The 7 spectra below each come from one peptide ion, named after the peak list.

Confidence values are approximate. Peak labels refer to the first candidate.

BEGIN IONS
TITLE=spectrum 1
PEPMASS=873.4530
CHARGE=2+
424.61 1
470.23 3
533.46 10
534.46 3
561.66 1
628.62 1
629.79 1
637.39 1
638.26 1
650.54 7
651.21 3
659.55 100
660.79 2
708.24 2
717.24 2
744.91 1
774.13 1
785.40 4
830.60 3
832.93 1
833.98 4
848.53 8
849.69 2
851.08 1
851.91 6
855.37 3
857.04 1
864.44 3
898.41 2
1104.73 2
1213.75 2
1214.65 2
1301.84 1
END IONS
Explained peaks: 533.46 = y4, 848.53 = y7, 659.55 = y12++, 1213.75 = b12, 830.60 = y7-H2O, 650.54 = y12-H2O++, 864.44 = prec-H2O++, 534.46 = y4 13C, 849.69 = y7 13C, 1214.65 = b12 13C
Peptide call: TVLDPVTGDLSDTRTR
How sure: 0.90
Other contenders: none close

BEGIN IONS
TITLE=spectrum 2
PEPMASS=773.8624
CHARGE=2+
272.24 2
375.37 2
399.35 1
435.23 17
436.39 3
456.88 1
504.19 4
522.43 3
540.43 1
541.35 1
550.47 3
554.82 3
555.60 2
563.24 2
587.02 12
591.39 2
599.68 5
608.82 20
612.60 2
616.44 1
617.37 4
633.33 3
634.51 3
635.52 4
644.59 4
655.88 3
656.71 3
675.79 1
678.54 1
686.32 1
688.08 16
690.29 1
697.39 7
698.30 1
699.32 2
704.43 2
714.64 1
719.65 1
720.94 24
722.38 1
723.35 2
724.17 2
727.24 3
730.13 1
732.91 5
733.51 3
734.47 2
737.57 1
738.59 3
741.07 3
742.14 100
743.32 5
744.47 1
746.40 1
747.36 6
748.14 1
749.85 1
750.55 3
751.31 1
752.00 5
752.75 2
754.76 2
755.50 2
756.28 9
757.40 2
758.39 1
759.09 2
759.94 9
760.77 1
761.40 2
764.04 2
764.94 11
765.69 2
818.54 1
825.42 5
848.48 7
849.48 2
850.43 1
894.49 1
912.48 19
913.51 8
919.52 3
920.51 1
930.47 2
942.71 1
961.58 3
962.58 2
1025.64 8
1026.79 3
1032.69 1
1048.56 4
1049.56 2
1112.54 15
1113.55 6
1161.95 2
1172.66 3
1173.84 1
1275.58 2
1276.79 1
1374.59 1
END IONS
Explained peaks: 435.23 = y3, 697.39 = y5, 825.42 = y6, 912.48 = y7, 1025.64 = y8, 1172.66 = y9, 587.02 = y9++, 688.08 = y11++, 1112.54 = b10, 1275.58 = b11, 504.19 = b5-H2O, 617.37 = b6-H2O, 764.94 = prec-H2O++, 436.39 = y3 13C, 698.30 = y5 13C, 913.51 = y7 13C, 1026.79 = y8 13C, 1113.55 = b10 13C, 1173.84 = y9 13C
Peptide call: TASDFISKM[+15.9949]DYPR
How sure: 0.99
Other contenders: none close

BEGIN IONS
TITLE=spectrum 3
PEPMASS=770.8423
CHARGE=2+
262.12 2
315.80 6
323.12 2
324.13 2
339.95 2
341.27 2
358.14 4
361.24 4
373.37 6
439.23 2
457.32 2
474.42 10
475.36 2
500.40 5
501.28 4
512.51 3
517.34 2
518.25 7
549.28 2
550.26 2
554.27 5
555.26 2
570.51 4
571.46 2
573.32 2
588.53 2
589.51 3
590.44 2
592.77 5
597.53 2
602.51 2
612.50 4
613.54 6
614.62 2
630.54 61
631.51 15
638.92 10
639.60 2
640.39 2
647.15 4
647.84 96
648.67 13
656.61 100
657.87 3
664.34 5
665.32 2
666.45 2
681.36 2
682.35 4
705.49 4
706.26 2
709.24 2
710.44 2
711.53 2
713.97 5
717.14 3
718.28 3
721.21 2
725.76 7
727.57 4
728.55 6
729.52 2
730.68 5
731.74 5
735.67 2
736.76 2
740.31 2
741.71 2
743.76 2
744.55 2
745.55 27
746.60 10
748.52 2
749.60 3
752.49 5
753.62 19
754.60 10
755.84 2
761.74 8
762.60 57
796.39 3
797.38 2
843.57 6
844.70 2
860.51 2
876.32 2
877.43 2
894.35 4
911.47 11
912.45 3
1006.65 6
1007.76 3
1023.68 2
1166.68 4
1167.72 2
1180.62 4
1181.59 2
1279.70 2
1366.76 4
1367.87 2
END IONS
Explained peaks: 361.24 = y3, 630.54 = y5, 745.55 = y6, 373.37 = y6++, 860.51 = y7, 656.61 = y10++, 713.97 = y11++, 358.14 = b3, 518.25 = b4, 681.36 = b5, 796.39 = b6, 911.47 = b7, 1180.62 = b9, 1366.76 = b11, 612.50 = y5-H2O, 613.54 = y5-NH3, 727.57 = y6-H2O, 728.55 = y6-NH3, 843.57 = y7-NH3, 1166.68 = y9-NH3, 664.34 = b5-NH3, 894.35 = b7-NH3, 761.74 = prec-H2O++, 614.62 = y5-NH3 13C, 631.51 = y5 13C, 665.32 = b5-NH3 13C, 729.52 = y6-NH3 13C, 746.60 = y6 13C, 797.38 = b6 13C, 844.70 = y7-NH3 13C, 912.45 = b7 13C, 1167.72 = y9-NH3 13C, 1181.59 = b9 13C, 1367.87 = b11 13C
Peptide call: NDQC[+57.0215]YDDIRVSR
How sure: 0.99
Other contenders: none close

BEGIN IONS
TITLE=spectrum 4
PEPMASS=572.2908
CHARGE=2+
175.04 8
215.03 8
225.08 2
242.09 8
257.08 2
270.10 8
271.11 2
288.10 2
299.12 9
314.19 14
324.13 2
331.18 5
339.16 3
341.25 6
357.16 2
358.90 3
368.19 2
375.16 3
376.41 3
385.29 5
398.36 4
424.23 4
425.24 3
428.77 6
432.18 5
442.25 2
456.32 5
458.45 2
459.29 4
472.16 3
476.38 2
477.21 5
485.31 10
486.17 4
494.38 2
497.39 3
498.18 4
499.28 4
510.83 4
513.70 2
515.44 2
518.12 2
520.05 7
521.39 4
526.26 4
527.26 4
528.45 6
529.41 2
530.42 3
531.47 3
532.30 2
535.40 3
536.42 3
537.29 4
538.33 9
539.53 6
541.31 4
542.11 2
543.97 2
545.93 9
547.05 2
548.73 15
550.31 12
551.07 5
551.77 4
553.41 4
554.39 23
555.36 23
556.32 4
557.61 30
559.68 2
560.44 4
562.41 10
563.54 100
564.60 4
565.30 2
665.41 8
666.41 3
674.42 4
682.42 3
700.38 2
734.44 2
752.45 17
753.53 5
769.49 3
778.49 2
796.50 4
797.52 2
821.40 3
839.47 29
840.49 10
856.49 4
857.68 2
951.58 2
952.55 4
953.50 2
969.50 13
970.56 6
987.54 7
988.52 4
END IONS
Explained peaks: 331.18 = y2, 494.38 = y3, 682.42 = y5, 769.49 = y6, 856.49 = y7, 288.10 = b3, 375.16 = b4, 314.19 = y2-NH3, 477.21 = y3-NH3, 752.45 = y6-NH3, 839.47 = y7-NH3, 270.10 = b3-H2O, 357.16 = b4-H2O, 175.04 = b2 or y1, 485.31 = y8++ or b9++, 969.50 = y8 or b9, 563.54 = prec-H2O++, 753.53 = y6-NH3 13C, 840.49 = y7-NH3 13C, 857.68 = y7 13C
Peptide call: SSISSTSYRR
How sure: 0.99
Other contenders: none close

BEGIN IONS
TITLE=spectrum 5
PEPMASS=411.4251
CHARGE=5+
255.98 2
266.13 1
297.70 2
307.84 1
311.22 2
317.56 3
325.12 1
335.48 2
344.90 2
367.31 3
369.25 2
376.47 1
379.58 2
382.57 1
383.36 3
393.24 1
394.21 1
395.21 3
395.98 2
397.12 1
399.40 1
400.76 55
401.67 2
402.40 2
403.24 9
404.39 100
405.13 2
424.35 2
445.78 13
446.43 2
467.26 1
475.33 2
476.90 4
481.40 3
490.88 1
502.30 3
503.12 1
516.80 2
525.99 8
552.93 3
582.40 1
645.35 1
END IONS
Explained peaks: 402.40 = y3, 395.21 = y6++, 445.78 = y7++, 552.93 = y9++, 383.36 = b7++, 525.99 = b10++, 403.24 = b4-H2O
Peptide call: LGIHKTDPSTLTEEEVRK
How sure: 0.90
Other contenders: none close

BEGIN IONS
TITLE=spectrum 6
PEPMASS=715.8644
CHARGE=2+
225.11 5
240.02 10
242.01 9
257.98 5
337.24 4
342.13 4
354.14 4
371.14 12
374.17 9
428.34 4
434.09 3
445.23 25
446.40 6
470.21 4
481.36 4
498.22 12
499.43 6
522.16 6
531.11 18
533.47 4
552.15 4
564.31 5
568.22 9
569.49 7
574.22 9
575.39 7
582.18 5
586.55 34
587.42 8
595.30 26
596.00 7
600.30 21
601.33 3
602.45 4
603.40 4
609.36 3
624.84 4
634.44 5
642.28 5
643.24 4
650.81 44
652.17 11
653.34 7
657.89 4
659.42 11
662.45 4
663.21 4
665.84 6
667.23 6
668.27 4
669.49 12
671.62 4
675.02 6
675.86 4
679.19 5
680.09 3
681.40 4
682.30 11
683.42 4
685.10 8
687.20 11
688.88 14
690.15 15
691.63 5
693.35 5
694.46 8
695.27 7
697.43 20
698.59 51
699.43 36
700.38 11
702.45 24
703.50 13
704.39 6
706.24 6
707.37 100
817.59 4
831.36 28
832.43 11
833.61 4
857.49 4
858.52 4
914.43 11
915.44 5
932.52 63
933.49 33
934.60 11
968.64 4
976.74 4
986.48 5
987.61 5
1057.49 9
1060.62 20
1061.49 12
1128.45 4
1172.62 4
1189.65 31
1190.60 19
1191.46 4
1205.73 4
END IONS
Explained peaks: 374.17 = y3, 445.23 = y4, 574.22 = y5, 702.45 = y6, 831.36 = y7, 932.52 = y8, 1060.62 = y9, 531.11 = y9++, 1189.65 = y10, 595.30 = y10++, 659.42 = y11++, 242.01 = b2, 371.14 = b3, 600.30 = b5, 857.49 = b7, 986.48 = b8, 1057.49 = b9, 1128.45 = b10, 428.34 = y4-NH3, 914.43 = y8-H2O, 1172.62 = y10-NH3, 586.55 = y10-H2O++, 225.11 = b2-NH3, 354.14 = b3-NH3, 481.36 = b4-H2O, 446.40 = y4 13C, 601.33 = b5 13C, 703.50 = y6 13C, 832.43 = y7 13C, 933.49 = y8 13C, 1061.49 = y9 13C, 1190.60 = y10 13C
Peptide call: LQEKTEQEAAQR
How sure: 0.99
Other contenders: none close

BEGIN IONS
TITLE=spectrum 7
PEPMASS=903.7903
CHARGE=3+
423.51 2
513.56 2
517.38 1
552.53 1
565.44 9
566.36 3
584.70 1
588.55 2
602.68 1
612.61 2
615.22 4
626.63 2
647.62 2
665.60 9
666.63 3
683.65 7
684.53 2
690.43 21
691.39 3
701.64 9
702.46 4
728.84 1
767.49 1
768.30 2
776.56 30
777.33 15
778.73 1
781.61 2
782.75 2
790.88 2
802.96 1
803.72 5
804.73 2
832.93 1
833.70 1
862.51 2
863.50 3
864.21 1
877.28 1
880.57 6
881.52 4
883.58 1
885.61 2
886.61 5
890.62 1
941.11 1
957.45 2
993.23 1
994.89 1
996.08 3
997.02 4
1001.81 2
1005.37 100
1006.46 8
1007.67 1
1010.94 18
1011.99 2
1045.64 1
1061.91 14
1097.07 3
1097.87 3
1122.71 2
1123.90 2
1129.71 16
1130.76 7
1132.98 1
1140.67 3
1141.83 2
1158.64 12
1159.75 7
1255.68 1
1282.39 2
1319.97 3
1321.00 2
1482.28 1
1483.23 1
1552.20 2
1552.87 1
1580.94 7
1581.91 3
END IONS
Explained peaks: 690.43 = y6, 1129.71 = y10, 565.44 = y10++, 776.56 = y14++, 1005.37 = y18++, 1061.91 = y19++, 1097.07 = y20++, 701.64 = b8, 885.61 = b10, 1158.64 = b12, 1580.94 = b16, 1010.94 = b20++, 996.08 = y18-H2O++, 1140.67 = b12-H2O, 691.39 = y6 13C, 702.46 = b8 13C, 1130.76 = y10 13C, 1141.83 = b12-H2O 13C, 1159.75 = b12 13C, 1581.91 = b16 13C
Peptide call: VASTSAALPSC[+57.0215]LPPEVPTQLPGQNM[+15.9949]K
How sure: 0.85
Other contenders: VASTSAALPSC[+57.0215]LPPEVPTQLP[+15.9949]GQNMK 0.05
The fragments leave the site open.

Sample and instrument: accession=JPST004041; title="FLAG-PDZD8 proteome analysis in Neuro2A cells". The analysed material came from Mus musculus. The protein sample was treated with trypsin for digestion. The spectra were recorded on LTQ Orbitrap. The fragment scans are low resolution (about ±0.5 m/z).